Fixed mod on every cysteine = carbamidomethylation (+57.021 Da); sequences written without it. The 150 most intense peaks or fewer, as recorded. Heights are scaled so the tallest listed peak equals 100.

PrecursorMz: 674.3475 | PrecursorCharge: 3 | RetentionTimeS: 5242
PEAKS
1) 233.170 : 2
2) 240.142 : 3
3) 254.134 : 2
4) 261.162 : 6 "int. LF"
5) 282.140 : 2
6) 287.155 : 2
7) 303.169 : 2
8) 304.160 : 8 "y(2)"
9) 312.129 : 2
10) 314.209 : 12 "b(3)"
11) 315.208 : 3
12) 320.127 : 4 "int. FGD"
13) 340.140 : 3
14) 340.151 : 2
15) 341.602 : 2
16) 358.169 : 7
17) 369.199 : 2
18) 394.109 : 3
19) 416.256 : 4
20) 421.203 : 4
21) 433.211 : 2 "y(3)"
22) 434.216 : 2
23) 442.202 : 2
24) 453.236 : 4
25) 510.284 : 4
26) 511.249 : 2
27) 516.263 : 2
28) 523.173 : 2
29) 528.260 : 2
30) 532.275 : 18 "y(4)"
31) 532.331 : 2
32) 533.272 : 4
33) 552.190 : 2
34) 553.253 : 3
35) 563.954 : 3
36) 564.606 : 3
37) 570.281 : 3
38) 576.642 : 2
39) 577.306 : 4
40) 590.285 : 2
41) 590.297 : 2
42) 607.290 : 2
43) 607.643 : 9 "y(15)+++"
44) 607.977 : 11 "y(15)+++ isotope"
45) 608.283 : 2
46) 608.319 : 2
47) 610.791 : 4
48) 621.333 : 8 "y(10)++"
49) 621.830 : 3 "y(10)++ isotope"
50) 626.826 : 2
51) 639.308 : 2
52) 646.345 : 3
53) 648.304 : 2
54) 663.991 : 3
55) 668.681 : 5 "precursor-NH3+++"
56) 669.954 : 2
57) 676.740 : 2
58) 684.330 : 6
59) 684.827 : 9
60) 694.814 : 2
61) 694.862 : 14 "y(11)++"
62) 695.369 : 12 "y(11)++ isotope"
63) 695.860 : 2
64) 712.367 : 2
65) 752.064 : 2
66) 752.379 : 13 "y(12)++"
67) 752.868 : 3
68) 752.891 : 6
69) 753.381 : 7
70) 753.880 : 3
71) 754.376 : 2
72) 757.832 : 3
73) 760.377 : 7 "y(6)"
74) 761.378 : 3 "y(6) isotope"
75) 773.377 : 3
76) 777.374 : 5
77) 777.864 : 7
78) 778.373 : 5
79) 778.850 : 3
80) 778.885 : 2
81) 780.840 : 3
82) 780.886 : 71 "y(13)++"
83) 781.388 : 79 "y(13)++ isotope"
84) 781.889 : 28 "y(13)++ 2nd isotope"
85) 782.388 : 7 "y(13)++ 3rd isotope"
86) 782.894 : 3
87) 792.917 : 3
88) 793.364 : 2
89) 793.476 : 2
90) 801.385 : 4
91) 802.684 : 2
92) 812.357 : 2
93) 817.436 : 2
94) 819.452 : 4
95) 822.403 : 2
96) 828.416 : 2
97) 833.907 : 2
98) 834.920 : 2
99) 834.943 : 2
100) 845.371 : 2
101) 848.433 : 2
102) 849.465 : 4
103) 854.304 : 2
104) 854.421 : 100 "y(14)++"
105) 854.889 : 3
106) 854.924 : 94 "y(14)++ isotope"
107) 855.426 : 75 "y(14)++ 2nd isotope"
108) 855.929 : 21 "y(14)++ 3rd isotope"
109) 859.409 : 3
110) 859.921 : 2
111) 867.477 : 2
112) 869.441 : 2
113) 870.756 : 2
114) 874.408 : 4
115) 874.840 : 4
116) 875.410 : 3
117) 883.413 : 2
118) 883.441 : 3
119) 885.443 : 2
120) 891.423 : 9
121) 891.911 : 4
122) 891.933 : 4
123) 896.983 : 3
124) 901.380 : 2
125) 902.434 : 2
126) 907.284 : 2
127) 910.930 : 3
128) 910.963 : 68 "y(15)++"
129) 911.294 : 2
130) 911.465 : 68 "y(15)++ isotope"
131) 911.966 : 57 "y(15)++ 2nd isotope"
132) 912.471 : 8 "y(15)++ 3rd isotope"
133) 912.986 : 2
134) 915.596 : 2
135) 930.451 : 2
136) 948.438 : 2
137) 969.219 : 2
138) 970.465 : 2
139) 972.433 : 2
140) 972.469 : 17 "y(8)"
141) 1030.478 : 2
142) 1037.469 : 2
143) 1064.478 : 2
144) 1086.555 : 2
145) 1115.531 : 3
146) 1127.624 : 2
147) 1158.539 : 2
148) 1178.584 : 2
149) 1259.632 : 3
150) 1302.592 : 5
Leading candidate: SLLFGDFLRPDLDVEER
Match confidence: secure
Competing matches: none
Mods: none | Elemental formula: C91H141N23O29 | Calculated monoisotopic mass: 2020.0266 Da | Precursor error: -2.9 ppm | Explained intensity: 71% | Order not fixed by the main ion series: S1-L2, L8-R9, P10-D11, L12-D13, E16-R17

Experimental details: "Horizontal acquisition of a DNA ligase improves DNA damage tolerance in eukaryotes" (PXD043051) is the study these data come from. Source organism: Adineta vaga. Recorded for this sample: material: whole animal soluble protein extract. The protease here was trypsin. Instrument for these spectra: timsTOF Pro.